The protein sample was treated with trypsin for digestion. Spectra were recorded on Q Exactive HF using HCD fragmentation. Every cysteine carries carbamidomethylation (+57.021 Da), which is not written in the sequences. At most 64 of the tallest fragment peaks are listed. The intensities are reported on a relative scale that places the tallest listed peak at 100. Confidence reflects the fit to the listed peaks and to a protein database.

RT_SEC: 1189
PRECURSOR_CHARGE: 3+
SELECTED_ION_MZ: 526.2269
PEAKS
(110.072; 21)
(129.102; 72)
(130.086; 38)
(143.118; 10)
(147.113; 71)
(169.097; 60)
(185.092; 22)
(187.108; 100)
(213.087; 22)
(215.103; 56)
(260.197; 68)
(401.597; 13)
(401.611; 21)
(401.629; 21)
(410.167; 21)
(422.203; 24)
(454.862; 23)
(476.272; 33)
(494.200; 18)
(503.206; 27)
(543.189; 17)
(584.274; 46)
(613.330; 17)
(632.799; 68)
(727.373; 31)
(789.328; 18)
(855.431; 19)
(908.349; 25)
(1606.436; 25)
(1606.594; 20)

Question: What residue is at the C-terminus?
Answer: Lysine (K).

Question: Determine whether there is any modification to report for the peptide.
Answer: Yes: phosphorylation on S5.

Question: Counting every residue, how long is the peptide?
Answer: It contains 13 residues.

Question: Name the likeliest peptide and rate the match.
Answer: VDPDS[+79.9663]QQNHSEIK (near certain)

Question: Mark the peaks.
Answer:
  147.113 y1
  260.197 y2
  476.272 y4
  613.330 y5
  727.373 y6
  855.431 y7
  454.862 y11^3+
  215.103 b2
  129.102 y1-H2O
  130.086 y1-NH3
  584.274 y10-H3PO4^2+
  632.799 y11-H3PO4^2+
  187.108 a2
  185.092 DP-CO internal
  213.087 DP internal
  110.072 H immonium